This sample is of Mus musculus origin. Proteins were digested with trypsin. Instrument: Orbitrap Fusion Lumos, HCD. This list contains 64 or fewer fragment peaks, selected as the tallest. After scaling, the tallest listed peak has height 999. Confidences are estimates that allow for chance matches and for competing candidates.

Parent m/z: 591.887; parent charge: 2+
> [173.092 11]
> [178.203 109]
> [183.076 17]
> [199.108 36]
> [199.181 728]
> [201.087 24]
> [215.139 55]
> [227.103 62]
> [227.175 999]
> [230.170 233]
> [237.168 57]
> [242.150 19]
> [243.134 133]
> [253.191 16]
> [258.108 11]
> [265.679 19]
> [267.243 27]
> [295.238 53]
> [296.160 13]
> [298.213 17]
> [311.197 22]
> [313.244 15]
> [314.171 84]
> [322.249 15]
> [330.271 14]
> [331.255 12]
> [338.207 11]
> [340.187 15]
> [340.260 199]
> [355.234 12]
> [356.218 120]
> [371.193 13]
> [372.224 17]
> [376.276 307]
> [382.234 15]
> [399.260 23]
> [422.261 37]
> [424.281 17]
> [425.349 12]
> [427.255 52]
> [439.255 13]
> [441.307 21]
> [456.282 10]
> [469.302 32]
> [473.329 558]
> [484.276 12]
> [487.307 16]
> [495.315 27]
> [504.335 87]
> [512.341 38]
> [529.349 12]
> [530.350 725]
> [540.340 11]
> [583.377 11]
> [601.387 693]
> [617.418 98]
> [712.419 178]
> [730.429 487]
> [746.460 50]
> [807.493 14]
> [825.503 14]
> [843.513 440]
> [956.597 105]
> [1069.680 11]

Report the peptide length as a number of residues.
The peptide is 9 residues long.

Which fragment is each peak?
[(173.09, "EA-CO internal"), (183.08, "EA-H2O internal"), (199.18, "a2"), (201.09, "EA internal"), (215.14, "LE-CO internal"), (227.18, "b2"), (230.17, "intact tag"), (243.13, "LE internal"), (258.11, "EAG internal"), (296.16, "LEA-H2O internal"), (314.17, "LEA internal"), (322.25, "b3-H2O"), (338.21, "LLE-H2O internal"), (340.26, "b3"), (356.22, "LLE internal"), (371.19, "LEAG internal"), (376.28, "y1"), (422.26, "y6++"), (427.26, "LLEA internal"), (469.30, "LLLE internal"), (473.33, "y2"), (512.34, "y3-H2O"), (530.35, "y3"), (583.38, "precursor-NH3++"), (601.39, "y4"), (712.42, "y5-H2O"), (730.43, "y5"), (807.49, "b8"), (825.50, "y6-H2O"), (843.51, "y6"), (956.60, "y7"), (1069.68, "y8")]

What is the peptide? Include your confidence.
ILLLEAGPK(+229.16)
ID confidence: near certain
Runners-up: n/a

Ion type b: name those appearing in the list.
b2, b3 and b8.

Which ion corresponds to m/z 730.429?
The peak at m/z 730.429 comes from y5, that is, the last 5 residues (EAGPK), charge 1+.